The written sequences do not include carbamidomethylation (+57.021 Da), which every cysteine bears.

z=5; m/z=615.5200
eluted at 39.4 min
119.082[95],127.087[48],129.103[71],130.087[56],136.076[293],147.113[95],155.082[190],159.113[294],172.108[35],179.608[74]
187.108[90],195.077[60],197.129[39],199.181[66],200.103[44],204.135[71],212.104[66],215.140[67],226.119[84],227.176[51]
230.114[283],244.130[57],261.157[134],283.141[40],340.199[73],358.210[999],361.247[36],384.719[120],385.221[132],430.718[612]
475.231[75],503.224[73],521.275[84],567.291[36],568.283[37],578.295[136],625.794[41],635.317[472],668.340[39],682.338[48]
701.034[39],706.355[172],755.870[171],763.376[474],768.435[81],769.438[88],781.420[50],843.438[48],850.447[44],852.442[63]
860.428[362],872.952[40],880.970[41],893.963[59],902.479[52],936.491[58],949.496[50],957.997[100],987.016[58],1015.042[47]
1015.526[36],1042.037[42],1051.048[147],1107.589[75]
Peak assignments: PG-CO internal (127.087), y1-H2O (129.103), y1-NH3 (130.087), immonium Y (136.076), y1 (147.113), PG internal (155.082), AQ-CO internal (172.108), y4++ (179.608), y2-NH3 (187.108), TL-H2O internal (197.129), AQ internal (200.103), y2 (204.135), PGG internal (212.104), TL internal (215.140), PGA internal (226.119), TQ internal (230.114), y3-NH3 (244.130), y3 (261.157), PGAG internal (283.141), y4-H2O (340.199), y4 (358.210), y10++ (430.718), b3 (475.231), PGAGGY internal (503.224), y5 (521.275), y6 (578.295), y7 (635.317), y8 (706.355), y9 (763.376), y10 (860.428), b18-H2O++ (1042.037)
Interpretation: (+42.01)-EFRTGKTQLSHTLCVTAQLPGAGGYPGGK
Reliability: high
PTMs: acetylation on the N-terminus; Calculated mass: 3072.5451 Da; Mass error: +6.0 ppm; Bonds covered: 11 of 28

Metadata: Sampled organism(s): Homo sapiens. Precursors were fragmented using HCD.